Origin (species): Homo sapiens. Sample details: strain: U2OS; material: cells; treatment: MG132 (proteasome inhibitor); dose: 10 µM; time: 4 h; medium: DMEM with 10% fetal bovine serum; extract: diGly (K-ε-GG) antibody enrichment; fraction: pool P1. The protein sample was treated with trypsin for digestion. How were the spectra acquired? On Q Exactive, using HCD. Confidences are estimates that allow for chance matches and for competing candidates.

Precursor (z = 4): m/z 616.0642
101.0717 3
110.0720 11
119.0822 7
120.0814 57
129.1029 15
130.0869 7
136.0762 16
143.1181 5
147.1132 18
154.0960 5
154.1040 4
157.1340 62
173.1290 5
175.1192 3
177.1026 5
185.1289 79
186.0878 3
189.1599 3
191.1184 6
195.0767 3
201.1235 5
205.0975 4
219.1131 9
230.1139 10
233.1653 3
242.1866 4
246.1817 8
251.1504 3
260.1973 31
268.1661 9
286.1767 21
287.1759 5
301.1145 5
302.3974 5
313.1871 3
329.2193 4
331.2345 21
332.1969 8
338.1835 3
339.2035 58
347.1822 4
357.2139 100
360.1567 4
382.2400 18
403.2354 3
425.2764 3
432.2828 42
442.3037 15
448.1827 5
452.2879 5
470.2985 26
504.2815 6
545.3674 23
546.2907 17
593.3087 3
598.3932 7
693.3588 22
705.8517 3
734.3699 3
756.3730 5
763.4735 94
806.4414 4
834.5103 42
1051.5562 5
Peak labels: immonium Q at 101.0717, immonium H at 110.0720, immonium F at 120.0814, y1-H2O at 129.1029, y1-NH3 at 130.0869, y1 at 147.1132, b2 at 230.1139, y2 at 246.1817, y6++ at 347.1822, y5 at 546.2907, y6 at 693.3588, b11++ at 705.8517, b12++ at 734.3699, y7 at 806.4414, b8 at 1051.5562
Rank 1: TQEK[+114.0429]ISHLPFDGTSLFGQDVK - highly likely, 90%
Chemical formula: C109H169N29O36 | Theoretical neutral mass: 2460.2285 Da | Precursor error: -0.3 ppm | Cleavages seen: 9 of 20 | Protein match: Isoform 3 of E3 SUMO-protein ligase ZNF451 (ZNF451, Q9Y4E5-4) | Residues: 470-490 | Taxon: Homo sapiens | Neutral mass: 2460.228 Da | Order not fixed by the main ion series: T1-Q2, E3-L8, P9-D11, T13-S14, G17-D19